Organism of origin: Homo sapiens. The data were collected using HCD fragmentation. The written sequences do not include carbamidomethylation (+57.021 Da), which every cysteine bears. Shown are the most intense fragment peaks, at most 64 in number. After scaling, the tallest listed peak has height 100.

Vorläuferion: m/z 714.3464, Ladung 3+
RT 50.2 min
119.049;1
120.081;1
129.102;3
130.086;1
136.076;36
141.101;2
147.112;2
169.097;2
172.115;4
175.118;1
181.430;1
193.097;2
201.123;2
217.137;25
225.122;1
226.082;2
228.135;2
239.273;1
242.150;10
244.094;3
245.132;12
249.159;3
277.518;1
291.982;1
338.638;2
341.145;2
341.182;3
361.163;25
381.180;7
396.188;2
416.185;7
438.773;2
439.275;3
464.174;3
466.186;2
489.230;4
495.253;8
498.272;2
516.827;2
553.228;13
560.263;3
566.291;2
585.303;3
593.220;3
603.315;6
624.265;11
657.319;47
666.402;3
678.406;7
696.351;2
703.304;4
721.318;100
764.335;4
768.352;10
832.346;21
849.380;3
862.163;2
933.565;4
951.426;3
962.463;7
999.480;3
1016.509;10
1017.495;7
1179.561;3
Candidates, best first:
#1 MIASSLLNEGYLQPAGDM(ox)SK (99%)
PTMs: oxidation on M18 | Chemical formula: C91H149N23O32S2 | Theoretical neutral mass: 2140.0180 Da | Explained intensity: 80% | Bond coverage: 10 of 19 | Neutral mass: 2140.017 Da | Stretches of unproven order: M1-I2, A3-L6, L7-G10, G16-D17, M18-S19
Fragment annotation:
  129.102 y1-H2O
  130.086 y1-NH3
  136.076 Imm-Y
  141.101 internal-PA-CO
  147.112 y1
  169.097 internal-PA
  201.123 internal-SL
  217.137 a2
  226.082 internal-NE-H2O
  228.135 internal-LN
  242.150 internal-LQ
  244.094 internal-NE
  245.132 b2
  341.145 internal-PAGD
  361.163 y7²⁺
  381.180 y3
  416.185 y8-H2O²⁺
  464.174 internal-NEGY
  489.230 y5-CH4SO
  553.228 y5
  560.263 y6-CH4SO
  585.303 b6-H2O
  603.315 b6
  624.265 y6
  657.319 y7-CH4SO
  703.304 y7-H2O
  721.318 y7
  832.346 y8-NH3
  849.380 y8
  962.463 y9
  999.480 b10-NH3
  1016.509 b10
  1179.561 b11